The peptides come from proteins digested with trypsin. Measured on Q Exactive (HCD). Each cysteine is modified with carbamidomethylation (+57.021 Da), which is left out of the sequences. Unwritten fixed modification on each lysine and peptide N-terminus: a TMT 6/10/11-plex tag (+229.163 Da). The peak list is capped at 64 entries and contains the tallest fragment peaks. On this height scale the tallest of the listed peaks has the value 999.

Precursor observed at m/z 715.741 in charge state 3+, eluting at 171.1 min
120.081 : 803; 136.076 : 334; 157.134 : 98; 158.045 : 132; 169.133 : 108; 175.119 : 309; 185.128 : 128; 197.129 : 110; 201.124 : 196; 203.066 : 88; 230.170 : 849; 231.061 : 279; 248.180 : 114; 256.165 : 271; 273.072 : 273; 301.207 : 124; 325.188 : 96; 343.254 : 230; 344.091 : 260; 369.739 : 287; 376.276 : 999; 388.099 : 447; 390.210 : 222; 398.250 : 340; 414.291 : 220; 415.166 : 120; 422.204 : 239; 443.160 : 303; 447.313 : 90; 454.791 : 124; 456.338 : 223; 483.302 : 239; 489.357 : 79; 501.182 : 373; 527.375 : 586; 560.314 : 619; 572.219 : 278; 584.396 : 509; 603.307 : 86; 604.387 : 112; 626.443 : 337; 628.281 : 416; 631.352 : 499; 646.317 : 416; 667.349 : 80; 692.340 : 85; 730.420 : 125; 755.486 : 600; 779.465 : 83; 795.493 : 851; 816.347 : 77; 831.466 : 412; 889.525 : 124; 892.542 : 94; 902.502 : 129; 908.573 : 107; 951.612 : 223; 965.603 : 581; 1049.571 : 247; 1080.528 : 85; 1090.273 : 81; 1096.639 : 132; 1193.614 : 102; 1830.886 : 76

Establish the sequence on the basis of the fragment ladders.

For precursor m/z 715.741 and charge 3+: neutral mass 2144.201 Da.

y ladder, starting at 19.018 for water plus a proton, read from the C-terminus:
y1 175.119: +156.101 = R
y3 390.210: +215.091 = perhaps N + T, or Q + S (order unknown)
y5 560.314: +170.104 = perhaps A + V, or G + L/I (order unknown)
y6 631.352: +71.038 = A
y7 730.420: +99.068 = V
y8 831.466: +101.046 = T
y9 902.502: +71.036 = A
y10 1049.571: +147.069 = F
Taking the last y ion from MH+ leaves 1095.64 = a stretch that the mass alone does not identify

b series, N-terminal end first, starting from the mass of a proton (1.007):
b1 343.254: +342.247 = L/I with the terminal +229.16
b2 456.338: +113.084 = L/I
b3 527.375: +71.037 = A
b4 584.396: +57.021 = G
b? 795.493: +211.097 = perhaps N + P (order unknown)
b? 908.573: +113.080 = L/I
b? 965.603: +57.030 = G
b? 1096.639: +131.036 = M

Result: LLAG{211.097}LGMFATVA{170.104}{215.091}R, incomplete where a mass is shown. L = Leu or Ile.

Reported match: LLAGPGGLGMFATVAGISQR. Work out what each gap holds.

211.097 Da is PGG, whose residues add up to 211.096.
170.104 Da is GI, whose residues add up to 170.106.
215.091 Da is SQ, whose residues add up to 215.091.
Whole peptide: calculated 2144.198 Da, measured 2144.201.

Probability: 99%
Identified fragments: {"120.081": "imm F", "175.119": "y1", "230.170": "intact tag", "325.188": "int. PGGL", "343.254": "b1", "390.210": "y3", "456.338": "b2", "527.375": "b3", "560.314": "y5", "584.396": "b4", "631.352": "y6", "667.349": "y13-NH3++", "730.420": "y7", "795.493": "b7", "831.466": "y8", "902.502": "y9", "908.573": "b8", "965.603": "b9", "1049.571": "y10", "1096.639": "b10"}